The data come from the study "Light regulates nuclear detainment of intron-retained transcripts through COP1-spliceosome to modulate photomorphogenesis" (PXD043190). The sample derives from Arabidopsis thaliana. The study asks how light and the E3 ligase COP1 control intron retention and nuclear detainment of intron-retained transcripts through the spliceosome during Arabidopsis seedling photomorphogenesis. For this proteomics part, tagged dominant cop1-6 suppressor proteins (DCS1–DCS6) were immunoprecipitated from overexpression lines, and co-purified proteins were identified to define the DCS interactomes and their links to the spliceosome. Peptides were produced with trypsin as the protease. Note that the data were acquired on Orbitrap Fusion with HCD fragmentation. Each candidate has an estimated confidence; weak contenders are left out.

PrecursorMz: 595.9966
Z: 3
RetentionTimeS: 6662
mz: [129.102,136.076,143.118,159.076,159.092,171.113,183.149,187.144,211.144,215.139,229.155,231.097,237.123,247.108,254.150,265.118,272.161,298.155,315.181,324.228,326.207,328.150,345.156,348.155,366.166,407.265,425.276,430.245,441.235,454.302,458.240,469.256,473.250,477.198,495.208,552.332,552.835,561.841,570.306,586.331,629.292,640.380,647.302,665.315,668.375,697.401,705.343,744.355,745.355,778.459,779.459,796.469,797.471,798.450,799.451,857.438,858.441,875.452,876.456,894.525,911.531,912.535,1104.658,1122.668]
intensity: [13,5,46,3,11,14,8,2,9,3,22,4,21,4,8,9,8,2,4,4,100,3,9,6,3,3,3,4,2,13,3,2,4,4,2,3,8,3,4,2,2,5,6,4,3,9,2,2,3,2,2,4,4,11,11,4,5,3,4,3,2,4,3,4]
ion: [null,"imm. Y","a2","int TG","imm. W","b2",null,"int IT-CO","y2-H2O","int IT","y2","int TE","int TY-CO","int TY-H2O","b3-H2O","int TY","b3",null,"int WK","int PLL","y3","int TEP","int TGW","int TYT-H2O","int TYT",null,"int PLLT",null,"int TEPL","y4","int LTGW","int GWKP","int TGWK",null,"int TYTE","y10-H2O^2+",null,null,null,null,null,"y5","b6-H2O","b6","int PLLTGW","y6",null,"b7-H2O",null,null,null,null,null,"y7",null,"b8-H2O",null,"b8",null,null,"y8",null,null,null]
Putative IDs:
1) GITYTEPLLTGWKPPL | 99%
Modifications: none
Mass error: -1.8 ppm
Matched intensity: 78%
Source protein: DEAD-box ATP-dependent RNA helicase 35 (RH35, Q9LU46)
Species: Arabidopsis thaliana
Observed mass: 1784.968 Da
Specificity: one end was not made by the enzyme
Order not shown by the fragments: G1-I2, Y4-E6, P7-L8, P15-L16